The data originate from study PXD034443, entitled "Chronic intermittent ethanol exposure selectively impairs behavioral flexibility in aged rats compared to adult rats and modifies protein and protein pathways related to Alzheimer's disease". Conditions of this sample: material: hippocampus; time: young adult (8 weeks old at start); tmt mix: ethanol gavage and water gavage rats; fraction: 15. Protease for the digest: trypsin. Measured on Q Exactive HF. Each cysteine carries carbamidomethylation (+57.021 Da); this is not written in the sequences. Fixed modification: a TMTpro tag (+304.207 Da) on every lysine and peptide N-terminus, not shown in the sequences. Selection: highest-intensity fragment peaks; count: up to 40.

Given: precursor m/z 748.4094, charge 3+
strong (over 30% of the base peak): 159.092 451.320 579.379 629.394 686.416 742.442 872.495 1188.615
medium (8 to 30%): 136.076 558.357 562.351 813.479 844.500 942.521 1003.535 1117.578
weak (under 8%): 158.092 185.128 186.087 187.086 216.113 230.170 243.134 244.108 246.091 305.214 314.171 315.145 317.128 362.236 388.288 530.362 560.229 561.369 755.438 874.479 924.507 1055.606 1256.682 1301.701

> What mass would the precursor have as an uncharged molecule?
From (m/z − 1.00728) × 3 we get 2242.206 Da.

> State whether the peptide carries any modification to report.
Negative.

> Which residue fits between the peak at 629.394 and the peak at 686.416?
The gap comes to 57.022. The residue that fits is glycine (G), residue mass 57.021.

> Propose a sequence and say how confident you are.
GPVAGWMNALEAYQK
Assignment confidence: high

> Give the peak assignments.
451.32: y(1)
579.38: y(2)
742.44: y(3)
813.48: y(4)
942.52: y(5)
1055.61: y(6)
362.24: b(1)
558.36: b(3)
629.39: b(4)
686.42: b(5)
872.50: b(6)
1003.54: b(7)
1117.58: b(8)
1188.62: b(9)
1301.70: b(10)
561.37: y(2)-H2O
562.35: y(2)-NH3
924.51: y(5)-H2O
530.36: a(3)
844.50: a(6)
158.09: int NA-CO
185.13: int AL
186.09: int NA
216.11: int GW-CO
243.13: int LE
244.11: int GW
246.09: int MN
314.17: int ALE
315.15: int AGW
317.13: int MNA
136.08: imm(Y)
159.09: imm(W)
305.21: tag ion

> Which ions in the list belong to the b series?
b1, b3, b4, b5, b6, b7, b8, b9 and b10.

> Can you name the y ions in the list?
y1, y2, y3, y4, y5 and y6.